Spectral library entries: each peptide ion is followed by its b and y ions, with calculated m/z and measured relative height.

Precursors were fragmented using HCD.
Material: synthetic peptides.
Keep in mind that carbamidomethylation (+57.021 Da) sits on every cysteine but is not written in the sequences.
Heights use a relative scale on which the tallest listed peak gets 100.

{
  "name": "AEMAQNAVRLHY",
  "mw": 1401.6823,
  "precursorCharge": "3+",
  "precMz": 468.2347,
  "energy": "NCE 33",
  "peaks": [[182.081, 13, "y1"], [201.087, 76, "b2"], [319.140, 27, "y2"], [332.127, 5, "b3"], [379.719, 4, "y6++"], [436.741, 12, "y7++"], [500.770, 20, "y8++"], [536.288, 48, "y9++"], [588.325, 24, "y4"], [601.809, 27, "y10++"], [666.330, 5, "y11++"], [687.394, 37, "y5"], [758.431, 42, "y6"], [872.474, 100, "y7"], [1000.532, 26, "y8"], [1071.569, 16, "y9"]]
}

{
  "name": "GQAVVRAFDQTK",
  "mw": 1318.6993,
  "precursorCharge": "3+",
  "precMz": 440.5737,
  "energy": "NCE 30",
  "peaks": [[147.113, 14, "y1"], [186.087, 31, "b2"], [248.160, 12, "y2"], [257.124, 5, "b3"], [376.219, 8, "y3"], [433.230, 8, "y7++"], [482.764, 24, "y8++"], [491.246, 4, "y4"], [532.298, 30, "y9++"], [567.817, 100, "y10++"], [638.314, 1, "y5"], [709.352, 3, "y6"], [865.453, 2, "y7"], [944.495, 2, "b9"], [964.521, 2, "y8"]]
}

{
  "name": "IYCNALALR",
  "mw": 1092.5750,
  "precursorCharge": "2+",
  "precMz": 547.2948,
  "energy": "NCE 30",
  "peaks": [[175.119, 7, "y1"], [277.155, 14, "b2"], [288.203, 4, "y2"], [359.240, 13, "y3"], [409.221, 9, "y7++"], [437.185, 4, "b3"], [472.324, 14, "y4"], [490.753, 9, "y8++"], [543.361, 14, "y5"], [622.265, 2, "b5"], [657.404, 38, "y6"], [817.435, 100, "y7"], [980.498, 27, "y8"]]
}

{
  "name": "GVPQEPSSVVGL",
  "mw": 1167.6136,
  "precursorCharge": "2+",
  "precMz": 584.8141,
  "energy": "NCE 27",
  "peaks": [[132.102, 82, "y1"], [157.097, 24, "b2"], [189.123, 100, "y2"], [288.192, 41, "y3"], [511.251, 44, "b5"], [561.324, 11, "y6"], [658.377, 85, "y7"], [782.368, 17, "b8"], [881.436, 77, "b9"], [980.505, 36, "b10"], [1037.526, 29, "b11"]]
}

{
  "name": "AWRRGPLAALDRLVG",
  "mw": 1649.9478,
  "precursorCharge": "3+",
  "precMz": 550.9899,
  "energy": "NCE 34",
  "peaks": [[175.108, 20, "y2"], [285.667, 16, "b4++"], [314.177, 19, "b5++"], [419.246, 20, "b7++"], [444.293, 38, "y4"], [454.764, 18, "b8++"], [490.283, 17, "b9++"], [546.825, 21, "b10++"], [559.320, 44, "y5"], [604.338, 100, "b11++"], [672.404, 51, "y6"], [743.441, 91, "y7"], [814.478, 78, "y8"], [908.521, 23, "b8"]]
}

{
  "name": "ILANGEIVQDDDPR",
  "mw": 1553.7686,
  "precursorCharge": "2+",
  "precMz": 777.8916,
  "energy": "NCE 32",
  "peaks": [[175.119, 4, "y1"], [227.175, 17, "b2"], [272.172, 100, "y2"], [298.213, 3, "b3"], [387.199, 2, "y3"], [412.255, 1, "b4"], [502.226, 3, "y4"], [598.320, 2, "b6"], [617.253, 3, "y5"], [711.404, 1, "b7"], [745.311, 10, "y6"], [844.380, 15, "y7"], [957.464, 10, "y8"], [1086.506, 3, "y9"], [1143.528, 8, "y10"], [1257.571, 6, "y11"], [1328.608, 10, "y12"], [1441.692, 1, "y13"]]
}

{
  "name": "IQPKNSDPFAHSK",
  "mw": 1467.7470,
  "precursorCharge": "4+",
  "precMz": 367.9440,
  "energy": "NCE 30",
  "peaks": [[147.113, 27, "y1"], [186.106, 7, "y3++"], [221.624, 6, "y4++"], [234.145, 53, "y2"], [242.150, 31, "b2"], [339.203, 2, "b3"], [343.685, 94, "y6++"], [371.204, 54, "y3"], [401.198, 2, "y7++"], [409.875, 3, "y11+++"], [442.241, 100, "y4"], [565.783, 7, "y10++"], [589.309, 83, "y5"], [686.362, 95, "y6"], [783.400, 2, "b7"], [801.389, 3, "y7"], [888.421, 2, "y8"], [1002.464, 2, "y9"]]
}

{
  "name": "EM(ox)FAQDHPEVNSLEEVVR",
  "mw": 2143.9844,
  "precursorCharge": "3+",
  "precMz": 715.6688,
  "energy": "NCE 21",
  "peaks": [[175.119, 9, "y1"], [274.187, 7, "y2"], [277.085, 24, "b2"], [316.174, 3, "y5++"], [372.716, 7, "y6++"], [373.256, 8, "y3"], [416.232, 8, "y7++"], [424.154, 5, "b3"], [438.171, 1, "b7++"], [473.254, 13, "y8++"], [495.191, 2, "b4"], [502.298, 26, "y4"], [522.788, 3, "y9++"], [551.219, 1, "b9++"], [587.309, 1, "y10++"], [600.753, 3, "b10++"], [623.249, 1, "b5"], [631.341, 74, "y5"], [635.836, 16, "y11++"], [657.775, 2, "b11++"], [701.291, 3, "b12++"], [738.276, 1, "b6"], [744.425, 24, "y6"], [757.833, 2, "b13++"], [761.878, 48, "y13++"], [822.354, 2, "b14++"], [825.908, 59, "y14++"], [831.457, 21, "y7"], [861.426, 61, "y15++"], [875.335, 4, "b7"], [934.961, 100, "y16++"], [945.500, 17, "y8"], [1008.478, 1, "y17++"], [1044.568, 3, "y9"], [1270.664, 4, "y11"]]
}

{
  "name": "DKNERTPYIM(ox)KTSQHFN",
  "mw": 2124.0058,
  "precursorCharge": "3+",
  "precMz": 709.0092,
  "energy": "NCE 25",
  "peaks": [[133.061, 18, "y1"], [244.129, 26, "b2"], [280.129, 46, "y2"], [417.188, 20, "y3"], [502.743, 42, "b8++"], [504.732, 28, "y8++"], [559.285, 50, "b9++"], [561.274, 13, "y9++"], [632.279, 25, "y5"], [632.803, 40, "b10++"], [642.806, 13, "y10++"], [696.851, 42, "b11++"], [733.326, 47, "y6"], [747.375, 26, "b12++"], [819.906, 22, "y13++"], [854.920, 20, "b14++"], [861.421, 49, "y7"], [923.449, 100, "b15++"], [941.449, 70, "y15++"], [1004.480, 37, "b8"], [1008.457, 27, "y8"], [1117.564, 26, "b9"]]
}

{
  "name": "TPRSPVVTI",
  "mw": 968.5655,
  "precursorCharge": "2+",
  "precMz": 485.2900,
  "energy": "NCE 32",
  "peaks": [[132.102, 29, "y1"], [233.150, 82, "y2"], [270.150, 5, "b5++"], [319.685, 3, "b6++"], [355.209, 5, "b3"], [369.219, 3, "b7++"], [419.743, 5, "b8++"], [442.241, 4, "b4"], [638.362, 74, "b6"], [737.430, 100, "b7"], [838.478, 18, "b8"]]
}

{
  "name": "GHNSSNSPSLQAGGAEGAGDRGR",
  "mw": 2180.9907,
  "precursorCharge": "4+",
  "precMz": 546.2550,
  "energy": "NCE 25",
  "peaks": [[342.638, 8, "b7++"], [344.678, 10, "y7++"], [473.228, 11, "y10++"], [491.223, 12, "b10++"], [500.250, 34, "y16+++"], [501.739, 94, "y11++"], [537.258, 99, "y12++"], [555.252, 9, "b11++"], [590.771, 18, "b12++"], [597.238, 9, "b6"], [601.287, 100, "y13++"], [657.829, 27, "y14++"], [684.270, 21, "b7"], [701.345, 12, "y15++"], [749.871, 36, "y16++"], [868.354, 17, "b9"], [981.438, 11, "b10"]]
}